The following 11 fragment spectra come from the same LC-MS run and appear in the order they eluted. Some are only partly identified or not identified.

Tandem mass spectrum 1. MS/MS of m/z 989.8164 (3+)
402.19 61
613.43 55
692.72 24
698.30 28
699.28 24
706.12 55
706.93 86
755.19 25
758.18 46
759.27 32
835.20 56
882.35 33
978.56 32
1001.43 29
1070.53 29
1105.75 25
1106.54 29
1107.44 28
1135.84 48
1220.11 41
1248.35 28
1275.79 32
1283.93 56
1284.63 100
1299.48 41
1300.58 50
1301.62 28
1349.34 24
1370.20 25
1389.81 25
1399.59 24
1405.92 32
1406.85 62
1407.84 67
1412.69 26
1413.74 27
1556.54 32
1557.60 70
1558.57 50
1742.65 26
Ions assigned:
* 758.18 = y(7)
* 1299.48 = y(13)
* 1556.54 = y(16)
* 1742.65 = y(18)
* 1135.84 = y(21)++
* 1248.35 = y(24)++
* 1283.93 = y(25)++
* 402.19 = b(2)
* 698.30 = b(6)
* 755.19 = b(7)
* 613.43 = b(9)++
* 835.20 = b(14)++
* 1105.75 = b(20)++
* 882.35 = b(15)-H2O++
Proposed sequence: [+229.1629]-GDAGPAGP[+15.9949]K[+229.1629]GEP[+15.9949]GSP[+15.9949]GENGAP[+15.9949]GQMGPR (doubtful)

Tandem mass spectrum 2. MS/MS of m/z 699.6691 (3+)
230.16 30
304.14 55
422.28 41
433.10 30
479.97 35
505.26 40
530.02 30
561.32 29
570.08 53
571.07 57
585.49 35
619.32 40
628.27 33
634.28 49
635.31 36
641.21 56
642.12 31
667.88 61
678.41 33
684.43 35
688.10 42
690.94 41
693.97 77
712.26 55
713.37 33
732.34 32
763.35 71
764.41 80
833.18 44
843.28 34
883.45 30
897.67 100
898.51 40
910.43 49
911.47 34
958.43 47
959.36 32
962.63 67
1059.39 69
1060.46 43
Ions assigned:
* 304.14 = y(2)
* 433.10 = y(3)
* 641.21 = y(5)
* 712.26 = y(6)
* 843.28 = y(7)
* 422.28 = y(7)++
* 958.43 = y(8)
* 479.97 = y(8)++
* 1059.39 = y(9)
* 530.02 = y(9)++
* 667.88 = y(11)++
* 732.34 = y(12)++
* 505.26 = b(2)
* 634.28 = b(3)
* 763.35 = b(4)
* 910.43 = b(5)
* 628.27 = b(8)++
* 764.41 = b(11)++
* 833.18 = b(12)++
* 897.67 = b(13)++
* 561.32 = b(7)-H2O++
* 570.08 = y(4) or b(7)++
* 642.12 = y(5) iso1
* 713.37 = y(6) iso1
* 911.47 = b(5) iso1
* 959.36 = y(8) iso1
* 1060.46 = y(9) iso1
Proposed sequence: K[+229.1629]FEEFQTDMAAHEER (confident)
Calculated mass: 2095.9836 Da; Order not shown by the fragments: K1-F2, E14-R15

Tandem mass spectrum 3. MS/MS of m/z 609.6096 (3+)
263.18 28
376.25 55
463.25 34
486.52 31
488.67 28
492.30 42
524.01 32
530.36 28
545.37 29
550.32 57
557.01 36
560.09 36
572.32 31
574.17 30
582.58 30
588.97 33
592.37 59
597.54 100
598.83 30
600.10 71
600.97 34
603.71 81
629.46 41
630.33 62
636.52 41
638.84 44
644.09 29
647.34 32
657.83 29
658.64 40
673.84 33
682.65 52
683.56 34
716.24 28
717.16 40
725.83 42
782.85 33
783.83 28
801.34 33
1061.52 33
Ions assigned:
* 376.25 = y(1)
* 682.65 = y(10)++
* 488.67 = y(11)+++
* 782.85 = y(12)++
* 263.18 = b(2)
* 463.25 = b(4)
* 550.32 = b(5)
* 530.36 = y(7)++ or b(10)-H2O++
Proposed sequence: DFTVSAM[+15.9949]HGDMDQK[+229.1629] (doubtful); DFTVSAMHGDM[+15.9949]DQK[+229.1629] (doubtful)

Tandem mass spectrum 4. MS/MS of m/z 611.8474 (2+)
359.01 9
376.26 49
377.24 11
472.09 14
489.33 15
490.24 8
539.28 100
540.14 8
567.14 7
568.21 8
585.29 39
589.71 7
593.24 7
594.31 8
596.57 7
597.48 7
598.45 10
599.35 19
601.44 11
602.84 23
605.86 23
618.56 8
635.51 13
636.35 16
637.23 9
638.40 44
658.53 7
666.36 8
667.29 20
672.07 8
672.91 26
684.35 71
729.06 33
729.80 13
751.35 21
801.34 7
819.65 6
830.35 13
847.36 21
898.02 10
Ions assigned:
* 376.26 = y(1)
* 539.28 = y(2)
* 638.40 = y(3)
* 751.35 = y(4)
* 359.01 = b(3)
* 472.09 = b(4)
* 585.29 = b(5)
* 684.35 = b(6)
* 847.36 = b(7)
* 567.14 = b(5)-H2O
* 568.21 = b(5)-NH3
* 666.36 = b(6)-H2O
* 667.29 = b(6)-NH3
* 830.35 = b(7)-NH3
* 602.84 = prec-H2O++
* 377.24 = y(1) iso1
* 540.14 = y(2) iso1
Proposed sequence: DNELLVYK[+229.1629] (confident)
Calculated mass: 1221.6808 Da; Order not shown by the fragments: D1-E3

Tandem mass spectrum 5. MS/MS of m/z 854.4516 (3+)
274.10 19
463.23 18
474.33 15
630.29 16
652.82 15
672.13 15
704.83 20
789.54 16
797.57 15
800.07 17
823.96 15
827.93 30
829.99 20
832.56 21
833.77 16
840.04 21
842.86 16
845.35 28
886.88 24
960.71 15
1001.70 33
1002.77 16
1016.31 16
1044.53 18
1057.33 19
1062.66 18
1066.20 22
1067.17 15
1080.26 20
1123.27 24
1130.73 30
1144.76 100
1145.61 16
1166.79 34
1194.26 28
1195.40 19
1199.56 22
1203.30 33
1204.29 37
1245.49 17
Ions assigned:
* 274.10 = y(2)
* 630.29 = y(10)++
* 463.23 = y(11)+++
* 886.88 = y(15)++
* 1001.70 = y(17)++
* 1066.20 = y(18)++
* 789.54 = b(5)
* 1044.53 = b(8)-NH3
Proposed sequence: [+229.1629]-SLETENSALQLQVTEREEVR isolated at M+1 (tentative); [+229.1629]-SLETENSALQLQ[+0.9840]VTEREEVR (doubtful); [+229.1629]-SLETENSALQ[+0.9840]LQVTEREEVR (doubtful)

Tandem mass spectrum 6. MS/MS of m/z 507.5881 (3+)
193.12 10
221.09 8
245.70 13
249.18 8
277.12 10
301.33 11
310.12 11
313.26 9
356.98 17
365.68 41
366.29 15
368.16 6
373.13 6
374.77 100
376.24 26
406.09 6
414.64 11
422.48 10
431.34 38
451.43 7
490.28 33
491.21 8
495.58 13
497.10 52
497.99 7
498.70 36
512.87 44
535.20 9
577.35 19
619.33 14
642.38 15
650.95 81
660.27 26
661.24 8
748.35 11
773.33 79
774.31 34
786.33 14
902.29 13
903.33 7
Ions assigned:
* 376.24 = y(1)
* 490.28 = y(2)
* 245.70 = y(2)++
* 619.33 = y(3)
* 310.12 = y(3)++
* 748.35 = y(4)
* 374.77 = y(4)++
* 431.34 = y(5)++
* 512.87 = y(6)++
* 577.35 = y(7)++
* 650.95 = y(8)++
* 221.09 = b(2)
* 368.16 = b(3)
* 497.10 = b(4)
* 249.18 = b(4)++
* 660.27 = b(5)
* 773.33 = b(6)
* 902.29 = b(7)
* 193.12 = a(2)
* 491.21 = y(2) iso1
* 497.99 = b(4) iso1
* 661.24 = b(5) iso1
* 774.31 = b(6) iso1
* 903.33 = b(7) iso1
Proposed sequence: GYFEYIEENK[+229.1629] (confident)
Calculated mass: 1519.7398 Da; Order not shown by the fragments: G1-Y2

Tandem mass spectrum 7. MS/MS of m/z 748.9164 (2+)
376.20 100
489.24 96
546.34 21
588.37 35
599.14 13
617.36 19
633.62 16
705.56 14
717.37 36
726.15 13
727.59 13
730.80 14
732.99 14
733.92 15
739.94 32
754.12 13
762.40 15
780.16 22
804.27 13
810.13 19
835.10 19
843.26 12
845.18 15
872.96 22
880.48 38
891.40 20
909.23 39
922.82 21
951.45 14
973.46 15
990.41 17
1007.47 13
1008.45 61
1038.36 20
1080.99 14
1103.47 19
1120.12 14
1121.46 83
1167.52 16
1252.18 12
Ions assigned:
* 376.20 = y(1)
* 489.24 = y(2)
* 588.37 = y(3)
* 717.37 = y(4)
* 880.48 = y(5)
* 951.45 = y(6)
* 1167.52 = y(8)
* 780.16 = b(7)
* 909.23 = b(8)
* 1008.45 = b(9)
* 1121.46 = b(10)
* 599.14 = b(6)-H2O
* 990.41 = b(9)-H2O
* 1103.47 = b(10)-H2O
* 739.94 = prec-H2O++
Proposed sequence: MVVESAYEVIK[+229.1629] (confident)
Calculated mass: 1495.8159 Da; Order not shown by the fragments: M1-V3, E4-S5

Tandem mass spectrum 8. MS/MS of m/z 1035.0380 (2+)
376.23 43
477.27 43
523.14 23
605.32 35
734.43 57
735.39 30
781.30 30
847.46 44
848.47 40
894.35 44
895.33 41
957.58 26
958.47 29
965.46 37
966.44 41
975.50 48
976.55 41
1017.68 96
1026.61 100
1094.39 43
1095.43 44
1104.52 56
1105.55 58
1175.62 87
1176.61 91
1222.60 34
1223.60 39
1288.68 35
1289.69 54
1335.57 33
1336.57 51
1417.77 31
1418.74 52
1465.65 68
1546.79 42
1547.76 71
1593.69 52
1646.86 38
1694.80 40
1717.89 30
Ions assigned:
* 376.23 = y(1)
* 477.27 = y(2)
* 605.32 = y(3)
* 734.43 = y(4)
* 847.46 = y(5)
* 975.50 = y(6)
* 1104.52 = y(7)
* 1175.62 = y(8)
* 1288.68 = y(9)
* 1417.77 = y(10)
* 1546.79 = y(11)
* 966.44 = y(15)++
* 523.14 = b(5)
* 781.30 = b(7)
* 894.35 = b(8)
* 965.46 = b(9)
* 1094.39 = b(10)
* 1222.60 = b(11)
* 1335.57 = b(12)
* 958.47 = y(6)-NH3
* 957.58 = y(6)-H2O or y(15)-H2O++
* 735.39 = y(4) iso1
Proposed sequence: HSQAVEELAEQLEQTK[+229.1629] (confident)
Calculated mass: 2068.0640 Da; Order not shown by the fragments: S2-V5

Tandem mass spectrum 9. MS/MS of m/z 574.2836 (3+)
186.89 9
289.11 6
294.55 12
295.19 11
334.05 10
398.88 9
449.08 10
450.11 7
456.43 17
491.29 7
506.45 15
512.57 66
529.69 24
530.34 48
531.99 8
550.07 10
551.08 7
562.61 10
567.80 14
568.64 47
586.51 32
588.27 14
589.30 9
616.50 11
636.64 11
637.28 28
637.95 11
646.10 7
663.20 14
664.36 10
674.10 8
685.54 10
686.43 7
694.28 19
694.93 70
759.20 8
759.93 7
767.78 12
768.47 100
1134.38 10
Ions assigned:
* 491.29 = y(2)
* 588.27 = y(3)
* 294.55 = y(3)++
* 398.88 = y(5)++
* 456.43 = y(6)++
* 529.69 = y(7)++
* 586.51 = y(8)++
* 637.28 = y(9)++
* 694.28 = y(10)++
* 767.78 = y(11)++
* 512.57 = y(11)+++
* 186.89 = b(2)
* 334.05 = b(3)
* 449.08 = b(4)
* 550.07 = b(5)
* 663.20 = b(6)
* 568.64 = prec-H2O+++
Proposed sequence: DAFDTLFDHAPDK[+229.1629] (confident)
Calculated mass: 1719.8307 Da; Order not shown by the fragments: D1-A2, H9-A10, D12-K13

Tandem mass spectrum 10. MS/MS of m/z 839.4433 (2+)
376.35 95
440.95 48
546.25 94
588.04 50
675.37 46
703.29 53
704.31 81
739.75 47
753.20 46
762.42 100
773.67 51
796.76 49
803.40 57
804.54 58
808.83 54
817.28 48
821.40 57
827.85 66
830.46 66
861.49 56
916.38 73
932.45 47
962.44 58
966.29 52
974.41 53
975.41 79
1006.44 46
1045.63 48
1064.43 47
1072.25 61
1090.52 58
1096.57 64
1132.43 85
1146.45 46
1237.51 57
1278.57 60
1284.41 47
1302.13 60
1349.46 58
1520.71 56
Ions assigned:
* 546.25 = y(3)
* 675.37 = y(4)
* 762.42 = y(5)
* 861.49 = y(6)
* 962.44 = y(7)
* 1090.52 = y(8)
* 1237.51 = y(9)
* 588.04 = b(5)
* 817.28 = b(7)
* 916.38 = b(8)
* 1132.43 = b(10)
* 830.46 = prec-H2O++
Proposed sequence: DPEVFQTVSEGLK[+229.1629] (confident)
Calculated mass: 1676.8824 Da; Order not shown by the fragments: D1-V4, G11-K13

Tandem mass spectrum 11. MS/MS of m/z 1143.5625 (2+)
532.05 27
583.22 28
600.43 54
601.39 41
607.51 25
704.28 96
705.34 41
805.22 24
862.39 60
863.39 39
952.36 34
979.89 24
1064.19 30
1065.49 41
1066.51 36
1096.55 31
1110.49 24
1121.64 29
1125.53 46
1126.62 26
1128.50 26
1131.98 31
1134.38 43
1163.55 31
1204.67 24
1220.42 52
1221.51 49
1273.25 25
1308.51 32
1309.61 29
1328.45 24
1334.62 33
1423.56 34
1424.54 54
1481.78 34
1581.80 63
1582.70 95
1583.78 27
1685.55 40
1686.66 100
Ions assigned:
* 600.43 = y(5)
* 862.39 = y(7)
* 1163.55 = y(10)
* 1220.42 = y(11)
* 1581.80 = y(14)
* 532.05 = b(3)
* 704.28 = b(5)
* 805.22 = b(6)
* 952.36 = b(7)
* 1065.49 = b(8)
* 1308.51 = b(11)
* 1423.56 = b(12)
* 1685.55 = b(14)
* 583.22 = y(5)-NH3
* 705.34 = b(5) iso1
* 863.39 = y(7) iso1
* 1221.51 = y(11) iso1
* 1309.61 = b(11) iso1
Proposed sequence: [+229.1629]-STNGDTFLGGEDFDQALLR isolated at M+1 (tentative); [+229.1629]-STNGDTFLGGEDFDQ[+0.9840]ALLR (doubtful)

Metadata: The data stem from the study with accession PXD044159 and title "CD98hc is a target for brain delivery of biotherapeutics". The sample under study is from Homo sapiens. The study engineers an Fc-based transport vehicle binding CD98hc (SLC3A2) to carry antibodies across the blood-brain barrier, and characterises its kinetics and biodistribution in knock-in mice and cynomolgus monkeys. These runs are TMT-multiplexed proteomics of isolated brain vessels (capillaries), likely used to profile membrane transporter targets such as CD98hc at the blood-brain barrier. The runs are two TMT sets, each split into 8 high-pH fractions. Brain capillaries lysed in DDM buffer, sonicated, reduced/alkylated, TCA-precipitated, LysC/trypsin digested, TMT 10-plex labelled, pooled, high-pH reversed-phase fractionated into 8 fractions; LC-MS2/MS3 on Orbitrap Fusion. Protease used: trypsin. The fragmentation method was CID, and the measurements were made on Orbitrap Fusion. Fragment masses are of low resolution, good to about 0.5 m/z.